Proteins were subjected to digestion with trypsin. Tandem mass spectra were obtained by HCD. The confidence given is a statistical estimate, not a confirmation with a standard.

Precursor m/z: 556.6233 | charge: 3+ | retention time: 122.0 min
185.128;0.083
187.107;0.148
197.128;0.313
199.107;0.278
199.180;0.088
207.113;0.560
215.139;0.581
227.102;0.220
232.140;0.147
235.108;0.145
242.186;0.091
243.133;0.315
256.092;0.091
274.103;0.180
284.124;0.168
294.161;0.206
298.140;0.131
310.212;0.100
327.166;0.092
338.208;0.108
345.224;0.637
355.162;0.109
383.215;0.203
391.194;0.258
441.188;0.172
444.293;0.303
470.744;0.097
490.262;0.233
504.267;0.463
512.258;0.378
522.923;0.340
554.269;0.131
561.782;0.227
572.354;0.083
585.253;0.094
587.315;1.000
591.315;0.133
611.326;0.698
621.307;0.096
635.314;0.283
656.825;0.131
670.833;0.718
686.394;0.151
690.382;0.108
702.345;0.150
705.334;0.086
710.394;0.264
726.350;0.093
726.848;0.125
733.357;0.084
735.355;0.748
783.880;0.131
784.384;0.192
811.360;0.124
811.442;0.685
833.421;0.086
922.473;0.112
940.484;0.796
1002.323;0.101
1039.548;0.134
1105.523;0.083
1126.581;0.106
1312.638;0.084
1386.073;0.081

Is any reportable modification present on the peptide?
No, none to report.

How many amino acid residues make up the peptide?
The peptide is 15 residues long.

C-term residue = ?
Arginine (R).

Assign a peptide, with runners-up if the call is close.
1. ELIADSVETVVEAHR (99%)

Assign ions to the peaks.
215.139 is a2+, 243.133 is b2+, 256.092 is ADS-H2O internal, 274.103 is ADS internal, 338.208 is b3-H2O+, 383.215 is y3+, 470.744 is y8++, 512.258 is y4+, 611.326 is y5+, 621.307 is y11++, 656.825 is y12++, 710.394 is y6+, 811.442 is y7+, 922.473 is y8-H2O+, 940.484 is y8+, 1039.548 is y9+, 1126.581 is y10+, 1312.638 is y12+
Probably co-isolated: SFIKDVQFDPVTDR/3 at m/z 556.29, with 235.108 is b2+, 391.194 is y3+, 490.262 is y4+, 587.315 is y5+, 591.315 is b5+, 690.382 is b6+, 702.345 is y6+